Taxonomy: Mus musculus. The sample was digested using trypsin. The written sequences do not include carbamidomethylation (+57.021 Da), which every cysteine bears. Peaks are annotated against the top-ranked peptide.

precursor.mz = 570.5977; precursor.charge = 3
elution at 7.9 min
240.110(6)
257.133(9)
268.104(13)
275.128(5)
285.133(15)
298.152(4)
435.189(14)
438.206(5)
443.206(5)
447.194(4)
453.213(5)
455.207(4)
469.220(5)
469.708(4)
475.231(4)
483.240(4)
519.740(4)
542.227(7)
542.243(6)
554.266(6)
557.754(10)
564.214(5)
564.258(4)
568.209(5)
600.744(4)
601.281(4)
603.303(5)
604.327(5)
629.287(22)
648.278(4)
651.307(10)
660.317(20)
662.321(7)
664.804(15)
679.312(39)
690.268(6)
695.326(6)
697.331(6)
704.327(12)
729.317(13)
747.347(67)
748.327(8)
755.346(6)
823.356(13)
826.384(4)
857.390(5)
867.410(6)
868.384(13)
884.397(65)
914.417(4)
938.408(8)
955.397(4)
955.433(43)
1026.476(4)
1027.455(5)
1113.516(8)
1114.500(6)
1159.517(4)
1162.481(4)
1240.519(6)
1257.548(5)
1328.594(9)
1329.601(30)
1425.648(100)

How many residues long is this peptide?
Residue count: 16.

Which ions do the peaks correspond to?
y4 603.303; y5 660.317; y6 747.347; y7 884.397; y8 955.433; y9 1026.476; y10 1113.516; y12 1257.548; y12²⁺ 629.287; y13 1328.594; y13²⁺ 664.804; y14 1425.648; b2 285.133; b4 453.213; b8 755.346; b9 826.384; y8-NH3 938.408; y8-H2O²⁺ 469.220; y8-NH3²⁺ 469.708; y12-NH3 1240.519; y14-H2O²⁺ 704.327; a2 257.133

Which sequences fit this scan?
FHPAGSSAAHSGHYQR
Conf.: 99%

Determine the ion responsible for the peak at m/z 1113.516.
mz=1113.516; ion=y10; description=the last 10 residues (SAAHSGHYQR), charge 1+

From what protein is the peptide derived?
Zona pellucida sperm-binding protein 2 (Zp2, P20239), residues 570 to 585.